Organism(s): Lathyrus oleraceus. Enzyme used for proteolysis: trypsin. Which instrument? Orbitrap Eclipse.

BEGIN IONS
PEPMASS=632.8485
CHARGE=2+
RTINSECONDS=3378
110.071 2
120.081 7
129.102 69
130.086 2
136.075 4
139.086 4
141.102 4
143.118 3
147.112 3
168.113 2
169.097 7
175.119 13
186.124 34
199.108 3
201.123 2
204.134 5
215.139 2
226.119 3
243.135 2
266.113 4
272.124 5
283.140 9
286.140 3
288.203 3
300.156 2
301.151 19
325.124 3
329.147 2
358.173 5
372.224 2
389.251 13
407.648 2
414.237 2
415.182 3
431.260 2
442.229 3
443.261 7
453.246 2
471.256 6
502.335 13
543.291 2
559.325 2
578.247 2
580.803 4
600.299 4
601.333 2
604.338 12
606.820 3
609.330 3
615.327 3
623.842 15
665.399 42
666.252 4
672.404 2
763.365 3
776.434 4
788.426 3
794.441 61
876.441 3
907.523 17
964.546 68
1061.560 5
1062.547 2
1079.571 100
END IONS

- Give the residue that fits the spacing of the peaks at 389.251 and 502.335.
  Observed difference: 113.084. Matching residue: leucine or isoleucine (L/I). Residue mass: 113.084.

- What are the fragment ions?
  y(1) = 175.119, y(2) = 288.203, y(3) = 389.251, y(4) = 502.335, y(5) = 665.399, y(6) = 794.441, y(7) = 907.523, y(8) = 964.546, y(9) = 1079.571, y(10)++ = 604.338, b(2) = 186.124, b(3) = 301.151, b(4) = 358.173, b(5) = 471.256, b(6) = 600.299, b(7) = 763.365, b(8) = 876.441, y(3)-NH3 = 372.224, y(6)-H2O = 776.434, y(9)-H2O = 1061.560, y(9)-NH3 = 1062.547, b(2)-H2O = 168.113, b(2)-NH3 = 169.097, b(3)-H2O = 283.140, b(5)-H2O = 453.246, a(5) = 443.261, p-H2O++ = 623.842, internal IT = 215.139, internal LE = 243.135, internal DGL = 286.140, internal GLE = 300.156, internal KDGL = 414.237, internal DGLE = 415.182, imm. Y = 136.075

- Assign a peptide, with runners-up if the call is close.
  GKDGLEYITLR (99%)

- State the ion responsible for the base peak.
  The m/z 1079.571 peak is y(9), meaning the last 9 residues (DGLEYITLR), charge 1+.

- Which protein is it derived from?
  20 kDa chaperonin, chloroplastic (KIW84_013778, A0A9D5GY82, Pisum sativum), residues 235 to 245.